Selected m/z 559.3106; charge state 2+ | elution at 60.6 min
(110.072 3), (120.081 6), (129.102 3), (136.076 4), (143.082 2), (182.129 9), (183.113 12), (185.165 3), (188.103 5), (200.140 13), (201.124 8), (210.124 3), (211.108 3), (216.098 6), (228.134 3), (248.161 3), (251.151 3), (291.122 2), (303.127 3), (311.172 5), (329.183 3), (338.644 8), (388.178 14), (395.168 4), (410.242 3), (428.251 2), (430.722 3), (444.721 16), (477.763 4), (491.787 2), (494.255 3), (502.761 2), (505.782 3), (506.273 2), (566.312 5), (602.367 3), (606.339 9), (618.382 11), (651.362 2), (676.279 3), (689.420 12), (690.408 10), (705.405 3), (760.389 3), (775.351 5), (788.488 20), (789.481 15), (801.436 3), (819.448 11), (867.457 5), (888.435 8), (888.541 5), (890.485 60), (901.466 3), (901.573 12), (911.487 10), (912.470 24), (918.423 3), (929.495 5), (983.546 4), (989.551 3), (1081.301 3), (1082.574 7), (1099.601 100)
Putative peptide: QVANVRFNVA 99%
Calculated mass: 1116.6040 Da
Error: +2.4 ppm
Intensity explained: 30%
Bonds covered: 6 of 9
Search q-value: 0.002
Protein: Serine/threonine-protein phosphatase 2A 65 kDa regulatory subunit A beta isoform (PPP2R1B, P30154)
Position in protein: 544-553
Explained peaks:
890.485 y(8)
912.470 b(8)-NH3
200.140 a(2)
819.448 y(7)
911.487 b(8)-H2O
606.339 y(5)
120.081 imm. F
929.495 b(8)
705.405 y(6)
210.124 b(2)-H2O
989.551 y(9)
505.782 b(9)-H2O++
228.134 b(2)
211.108 b(2)-NH3
651.362 b(6)-NH3
506.273 b(9)-NH3++

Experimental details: The sample material stems from Homo sapiens. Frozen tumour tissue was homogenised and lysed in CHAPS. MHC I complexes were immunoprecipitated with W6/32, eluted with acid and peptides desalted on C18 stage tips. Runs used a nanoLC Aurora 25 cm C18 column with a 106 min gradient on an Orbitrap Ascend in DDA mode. Conditions of this sample: material: primary tumor tissue (colon); clinical group: colorectal adenocarcinoma; extract: HLA class I peptides (W6/32 immunoprecipitation). No enzymatic digestion preceded the measurement of these peptides. The instrument in this experiment was Orbitrap Ascend.